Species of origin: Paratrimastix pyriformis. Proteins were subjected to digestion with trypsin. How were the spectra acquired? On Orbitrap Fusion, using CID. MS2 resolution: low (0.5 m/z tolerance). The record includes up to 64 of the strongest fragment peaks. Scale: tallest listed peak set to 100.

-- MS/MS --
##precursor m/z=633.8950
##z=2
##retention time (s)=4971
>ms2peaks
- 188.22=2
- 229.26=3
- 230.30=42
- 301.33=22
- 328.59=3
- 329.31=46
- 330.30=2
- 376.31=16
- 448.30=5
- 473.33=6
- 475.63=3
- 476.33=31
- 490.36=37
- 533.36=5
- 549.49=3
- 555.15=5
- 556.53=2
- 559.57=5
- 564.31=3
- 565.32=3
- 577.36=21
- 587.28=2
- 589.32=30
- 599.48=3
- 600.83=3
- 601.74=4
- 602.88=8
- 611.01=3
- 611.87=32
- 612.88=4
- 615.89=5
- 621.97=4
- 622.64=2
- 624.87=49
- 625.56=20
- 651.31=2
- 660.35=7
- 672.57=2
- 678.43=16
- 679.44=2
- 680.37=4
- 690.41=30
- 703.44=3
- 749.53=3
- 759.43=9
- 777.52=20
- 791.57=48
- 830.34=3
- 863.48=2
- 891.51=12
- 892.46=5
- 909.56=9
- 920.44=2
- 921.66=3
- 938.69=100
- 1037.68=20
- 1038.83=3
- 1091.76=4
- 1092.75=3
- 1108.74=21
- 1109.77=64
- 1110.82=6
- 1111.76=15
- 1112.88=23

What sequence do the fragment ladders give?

For precursor m/z 633.8950 and charge 2+: neutral mass 1265.775 Da.

y ions in order from the C-terminus, measured from water plus a proton (19.018):
y1 376.31: +357.29 = K(+229.16)
y2 490.36: +114.05 = N
y3 589.32: +98.96 = V
y4 690.41: +101.09 = T
y5 791.57: +101.16 = T
y6 938.69: +147.12 = F
MH+ - last y ion: 328.09 = V with the terminal +229.16

b series, N-terminal residue first, counted from a proton (1.007):
b1 329.31: +328.30 = V with the terminal +229.16
b2 476.33: +147.02 = F
b3 577.36: +101.03 = T
b4 678.43: +101.07 = T
b5 777.52: +99.09 = V
b6 891.51: +113.99 = N
From the last b ion to the whole peptide (MH+ - H2O): 357.26 = K(+229.16)

The sequence assigned to this spectrum is [TMT6plex]-VFTTVNK[TMT6plex], and its computed mass is 1265.775 Da.

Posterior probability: 99%
Explained peaks:
y_1 +K[TMT6plex] 376.31
y_2 +N 490.36
y_3 +V 589.32
y_4 +T 690.41
y_5 +T 791.57
y_6 +F 938.69
b_1 +[TMT6plex]-V 329.31
b_2 +F 476.33
b_3 +T 577.36
b_4 +T 678.43
b_5 +V 777.52
b_6 +N 891.51
y_2-NH3 473.33
b_4-H2O 660.35
b_5-H2O 759.43
a_1 301.33
a_2 448.30
a_3 549.49
a_5 749.53
p-H2O 2+ 624.87
b_4 isotope 679.44
b_6 isotope 892.46